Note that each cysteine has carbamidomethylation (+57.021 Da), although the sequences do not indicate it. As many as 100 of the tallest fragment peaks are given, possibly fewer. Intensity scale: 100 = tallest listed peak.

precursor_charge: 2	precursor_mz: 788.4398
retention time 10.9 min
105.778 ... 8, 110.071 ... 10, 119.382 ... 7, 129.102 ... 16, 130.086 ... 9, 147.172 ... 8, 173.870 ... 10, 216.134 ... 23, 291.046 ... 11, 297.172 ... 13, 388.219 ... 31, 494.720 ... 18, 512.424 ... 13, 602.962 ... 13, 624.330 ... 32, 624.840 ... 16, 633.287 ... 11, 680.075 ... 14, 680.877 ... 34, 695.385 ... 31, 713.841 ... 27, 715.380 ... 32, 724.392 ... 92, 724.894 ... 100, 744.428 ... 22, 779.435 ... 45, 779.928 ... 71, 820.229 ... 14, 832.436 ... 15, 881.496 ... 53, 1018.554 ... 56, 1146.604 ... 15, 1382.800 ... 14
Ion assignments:
ion	m/z
y6	744.428
y7 +H	881.496
y8 +H	1018.554
y9 +Q	1146.604
y10²⁺ +T	624.330
y11²⁺ +L	680.877
b2 +SK	216.134
b6	695.385
b7 +H	832.436
b12²⁺	715.380
y1-H2O	129.102
y1-NH3	130.086
precursor-H2O²⁺	779.435
precursor-NH3²⁺	779.928
immonium H	110.071
Top candidate: SKLTQHHEVNVRK 0.98
Mods: none
Formula: C67H114N24O20
Monoisotopic mass: 1574.8641 Da
Mass error: +0.6 ppm
Share of listed intensity explained: 52%
Bonds covered: 7 of 12
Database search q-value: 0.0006
Taxon: Homo sapiens
Precursor neutral mass: 1574.865 Da
Order taken from the database: S1-K2, E8-R12

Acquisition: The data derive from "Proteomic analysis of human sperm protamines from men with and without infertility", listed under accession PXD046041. The biological material was derived from Homo sapiens. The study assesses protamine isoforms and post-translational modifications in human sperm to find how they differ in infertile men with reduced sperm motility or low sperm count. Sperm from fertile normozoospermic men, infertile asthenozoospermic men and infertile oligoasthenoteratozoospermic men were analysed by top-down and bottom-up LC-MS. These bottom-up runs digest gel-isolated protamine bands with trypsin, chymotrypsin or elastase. Sample conditions: material: sperm; extract: acid-extracted protamines, gel bands of protamine 1 and 2. The protein sample was treated with trypsin for digestion. These spectra were measured on Orbitrap Fusion Lumos.